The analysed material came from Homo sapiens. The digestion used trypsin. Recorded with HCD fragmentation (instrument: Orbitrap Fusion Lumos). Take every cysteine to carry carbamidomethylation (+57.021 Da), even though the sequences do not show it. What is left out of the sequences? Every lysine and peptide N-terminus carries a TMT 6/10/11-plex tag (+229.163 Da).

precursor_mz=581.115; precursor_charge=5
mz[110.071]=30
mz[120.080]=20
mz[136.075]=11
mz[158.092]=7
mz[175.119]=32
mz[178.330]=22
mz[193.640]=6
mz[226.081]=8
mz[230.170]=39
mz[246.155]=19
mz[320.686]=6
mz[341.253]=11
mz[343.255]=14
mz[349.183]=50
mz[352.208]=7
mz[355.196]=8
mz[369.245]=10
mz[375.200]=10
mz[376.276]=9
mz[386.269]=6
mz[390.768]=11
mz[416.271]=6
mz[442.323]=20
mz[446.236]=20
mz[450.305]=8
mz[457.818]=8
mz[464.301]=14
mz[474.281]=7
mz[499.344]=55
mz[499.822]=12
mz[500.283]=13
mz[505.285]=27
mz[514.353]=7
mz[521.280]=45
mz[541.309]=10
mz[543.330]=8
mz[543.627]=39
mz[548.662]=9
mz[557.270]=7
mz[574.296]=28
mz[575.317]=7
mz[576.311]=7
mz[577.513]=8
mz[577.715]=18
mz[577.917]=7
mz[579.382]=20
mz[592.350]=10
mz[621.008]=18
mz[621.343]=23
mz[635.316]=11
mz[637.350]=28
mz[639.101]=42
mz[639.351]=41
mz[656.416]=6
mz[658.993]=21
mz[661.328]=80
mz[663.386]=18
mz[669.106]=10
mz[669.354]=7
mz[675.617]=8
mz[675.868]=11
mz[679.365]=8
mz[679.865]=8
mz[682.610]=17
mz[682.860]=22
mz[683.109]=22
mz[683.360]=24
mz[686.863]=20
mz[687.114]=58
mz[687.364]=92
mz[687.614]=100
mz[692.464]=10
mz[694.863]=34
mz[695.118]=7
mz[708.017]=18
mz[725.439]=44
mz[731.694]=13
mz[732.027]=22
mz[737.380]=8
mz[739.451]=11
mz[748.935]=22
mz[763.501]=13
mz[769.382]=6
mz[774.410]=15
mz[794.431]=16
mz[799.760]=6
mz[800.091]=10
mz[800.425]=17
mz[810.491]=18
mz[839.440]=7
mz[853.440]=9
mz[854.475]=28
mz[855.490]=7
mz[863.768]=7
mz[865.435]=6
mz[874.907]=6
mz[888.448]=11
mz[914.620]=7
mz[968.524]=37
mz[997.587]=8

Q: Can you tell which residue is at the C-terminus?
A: R, arginine.

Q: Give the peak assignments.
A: 175.119 y(1) +R; 349.183 y(3) +SS; 521.280 y(7)++; 505.285 y(9)+++ +KD; 543.627 y(10)+++ +D; 635.316 y(12)+++ +CD; 658.993 y(13)+++ +A; 708.017 y(14)+++ +F; 731.694 y(15)+++ +A; 769.382 y(16)+++ +L; 839.440 y(18)+++ +PL; 386.269 b(1) +R; 193.640 b(1)++; 390.768 b(5)++; 464.301 b(6)++ +F; 499.822 b(7)++ +A; 637.350 b(9)++ +CD; 694.863 b(10)++ +D; 621.008 b(12)+++ +KD; 158.092 y(1)-NH3; 579.382 b(3)-NH3; 692.464 b(4)-NH3; 763.501 b(5)-NH3; 577.513 prec-H2O^5; 577.715 prec-NH3^5; 120.080 immonium F; 136.075 immonium Y; 230.170 cleaved tag; 577.917 prec-NH3^5 iso1; 621.343 b(12)+++ iso1; 732.027 y(15)+++ iso1

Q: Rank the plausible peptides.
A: RPLLAFACDDKDGKYDSSR - 0.99
Looks chimeric with: IVGPEENLSQAEAR (3+, m/z 581.31): 246.155 y(2); 375.200 y(3); 442.323 b(2); 446.236 y(4); 499.344 b(3); 574.296 y(5); 661.328 y(6); 725.439 b(5); 774.410 y(7); 968.524 b(7)